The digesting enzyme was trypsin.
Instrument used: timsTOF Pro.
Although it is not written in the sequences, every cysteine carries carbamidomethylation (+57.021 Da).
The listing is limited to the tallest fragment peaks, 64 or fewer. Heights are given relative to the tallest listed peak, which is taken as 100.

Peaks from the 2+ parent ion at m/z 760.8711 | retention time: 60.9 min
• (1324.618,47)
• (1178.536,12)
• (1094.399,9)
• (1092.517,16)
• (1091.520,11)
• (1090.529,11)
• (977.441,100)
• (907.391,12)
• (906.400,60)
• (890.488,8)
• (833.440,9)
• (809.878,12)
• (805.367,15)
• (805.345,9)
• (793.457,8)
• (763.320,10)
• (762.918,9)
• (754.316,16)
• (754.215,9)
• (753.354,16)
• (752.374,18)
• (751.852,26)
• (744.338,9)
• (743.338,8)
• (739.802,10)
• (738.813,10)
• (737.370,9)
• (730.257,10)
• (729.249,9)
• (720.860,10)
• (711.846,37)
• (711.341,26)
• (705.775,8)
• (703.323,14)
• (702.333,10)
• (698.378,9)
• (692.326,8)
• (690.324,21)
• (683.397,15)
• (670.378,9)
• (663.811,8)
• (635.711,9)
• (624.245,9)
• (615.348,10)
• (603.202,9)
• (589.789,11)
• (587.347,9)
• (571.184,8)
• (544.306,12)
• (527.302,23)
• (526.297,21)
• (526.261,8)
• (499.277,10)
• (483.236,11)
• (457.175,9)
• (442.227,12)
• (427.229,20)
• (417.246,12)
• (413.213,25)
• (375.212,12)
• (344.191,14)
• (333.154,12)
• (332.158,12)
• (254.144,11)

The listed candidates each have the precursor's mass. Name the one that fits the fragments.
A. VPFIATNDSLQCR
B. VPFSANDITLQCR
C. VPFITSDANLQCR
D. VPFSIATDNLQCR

D, that is, VPFSIATDNLQCR. The matched b and y ions number 3 for A, 4 for B, 4 for C and 10 for D.

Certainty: secure
Ions assigned: 690.32: y5; 805.37: y6; 906.40: y7; 977.44: y8; 1090.53: y9; 1324.62: y11; 711.34: y12(2+); 344.19: b3; 544.31: b5; 615.35: b6; 702.33: y12-H2O(2+); 413.21: b4-H2O; 526.30: b5-H2O; 698.38: b7-H2O; 587.35: a6; 752.37: precursor-NH3(2+); 332.16: internal-PFS; 711.85: y12(2+)+i